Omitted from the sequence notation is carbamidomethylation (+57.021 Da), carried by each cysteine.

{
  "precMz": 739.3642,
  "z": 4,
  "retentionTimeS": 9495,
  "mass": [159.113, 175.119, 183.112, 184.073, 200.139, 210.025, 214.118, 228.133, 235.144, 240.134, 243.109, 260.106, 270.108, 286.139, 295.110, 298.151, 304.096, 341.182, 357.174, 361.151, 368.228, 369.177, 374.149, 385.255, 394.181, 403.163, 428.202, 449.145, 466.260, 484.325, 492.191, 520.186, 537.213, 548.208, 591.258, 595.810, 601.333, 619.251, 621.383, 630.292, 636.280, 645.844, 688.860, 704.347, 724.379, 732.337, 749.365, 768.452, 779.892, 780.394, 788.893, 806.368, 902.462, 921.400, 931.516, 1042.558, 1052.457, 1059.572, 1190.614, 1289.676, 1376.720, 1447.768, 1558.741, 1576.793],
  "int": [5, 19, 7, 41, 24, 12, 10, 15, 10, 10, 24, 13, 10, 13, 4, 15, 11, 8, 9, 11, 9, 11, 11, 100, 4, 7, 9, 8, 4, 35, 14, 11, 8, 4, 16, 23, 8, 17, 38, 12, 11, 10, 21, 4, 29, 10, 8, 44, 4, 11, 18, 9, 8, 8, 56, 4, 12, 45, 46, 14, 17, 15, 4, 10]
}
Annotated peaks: 175.119 (y1), 200.139 (internal-NI-CO), 214.118 (internal-VN), 228.133 (internal-NI), 243.109 (b3), 260.106 (internal-MQ), 286.139 (internal-LGD), 295.110 (internal-MY), 304.096 (internal-GDM), 357.174 (internal-NIE), 368.228 (y3-NH3), 374.149 (b4), 385.255 (y3), 394.181 (internal-MYV), 403.163 (internal-GDMV), 466.260 (y7 2+), 484.325 (y4), 520.186 (b5-NH3), 537.213 (b5), 595.810 (y9 2+), 619.251 (b6-NH3), 621.383 (y5), 636.280 (b6), 688.860 (y11 2+), 724.379 (y12 2+), 732.337 (b7-NH3), 749.365 (b7), 768.452 (y6), 779.892 (y13-H2O 2+), 780.394 (y13-NH3 2+), 788.893 (y13 2+), 902.462 (y15 2+), 931.516 (y7), 1052.457 (b10), 1059.572 (y8), 1190.614 (y9), 1289.676 (y10), 1376.720 (y11), 1576.793 (y13)
Assignment: AGNMYVLGDMVNIEASVMQYFHVPLR [99%]
Calculated monoisotopic mass: 2953.4289 Da
Error: -0.4 ppm
Intensity explained: 75%
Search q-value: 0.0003
Order not shown by the fragments: A1-N3, G8-M10, N12-I13, P24-L25

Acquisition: This one is from Salmo salar. Sample details: material: blood plasma. Enzymatic digestion was performed using trypsin. Acquired on Q Exactive.